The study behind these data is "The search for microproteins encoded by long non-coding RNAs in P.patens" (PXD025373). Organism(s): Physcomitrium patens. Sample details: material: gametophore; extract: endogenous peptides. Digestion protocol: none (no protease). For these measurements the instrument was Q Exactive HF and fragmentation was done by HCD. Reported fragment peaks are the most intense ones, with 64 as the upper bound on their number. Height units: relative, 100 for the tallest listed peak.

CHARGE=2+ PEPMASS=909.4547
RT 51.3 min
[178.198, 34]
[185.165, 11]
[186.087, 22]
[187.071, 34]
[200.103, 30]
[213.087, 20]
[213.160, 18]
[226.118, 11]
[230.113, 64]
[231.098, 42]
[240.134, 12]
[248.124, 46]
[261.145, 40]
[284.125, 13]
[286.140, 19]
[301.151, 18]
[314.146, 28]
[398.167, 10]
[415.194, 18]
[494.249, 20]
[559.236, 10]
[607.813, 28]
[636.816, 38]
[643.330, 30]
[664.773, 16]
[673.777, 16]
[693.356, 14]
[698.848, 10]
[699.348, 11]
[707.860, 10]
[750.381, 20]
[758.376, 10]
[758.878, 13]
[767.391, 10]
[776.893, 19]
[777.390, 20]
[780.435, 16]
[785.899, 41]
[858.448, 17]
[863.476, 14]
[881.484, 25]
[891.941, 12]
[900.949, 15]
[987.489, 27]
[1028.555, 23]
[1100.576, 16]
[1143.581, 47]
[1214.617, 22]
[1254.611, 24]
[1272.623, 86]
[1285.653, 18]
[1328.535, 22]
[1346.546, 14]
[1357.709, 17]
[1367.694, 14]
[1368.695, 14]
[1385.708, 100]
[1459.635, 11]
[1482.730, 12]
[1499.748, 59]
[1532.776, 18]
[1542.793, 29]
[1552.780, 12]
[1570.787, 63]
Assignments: 186.087 [NA internal], 187.071 [b2], 200.103 [AQ internal], 226.118 [PQ internal], 230.113 [y2-H2O], 231.098 [y2-NH3], 248.124 [y2], 286.140 [b3], 301.151 [y3-H2O], 314.146 [NAQ internal], 415.194 [y4-H2O], 636.816 [b11++], 693.356 [b12++], 750.381 [b13++], 758.376 [y13-NH3++], 758.878 [y13-NH3++ 13C], 776.893 [b14-H2O++], 777.390 [b14-NH3++], 780.435 [b7], 785.899 [b14++], 863.476 [b8-H2O], 881.484 [b8], 900.949 [p-NH3++], 1028.555 [b9], 1143.581 [b10], 1254.611 [b11-H2O], 1272.623 [b11], 1357.709 [a12], 1367.694 [b12-H2O], 1368.695 [b12-H2O 13C], 1385.708 [b12], 1482.730 [b13-NH3], 1499.748 [b13], 1532.776 [y13], 1542.793 [a14], 1552.780 [b14-H2O], 1570.787 [b14]
Candidate: EGVPQRLTFDEINAQT 0.99
Modified residues: none | Theoretical neutral mass: 1816.8955 Da | Intensity explained: 70% | Bonds covered: 10 of 15 | Order not shown by the fragments: E1-G2, P4-L7, Q15-T16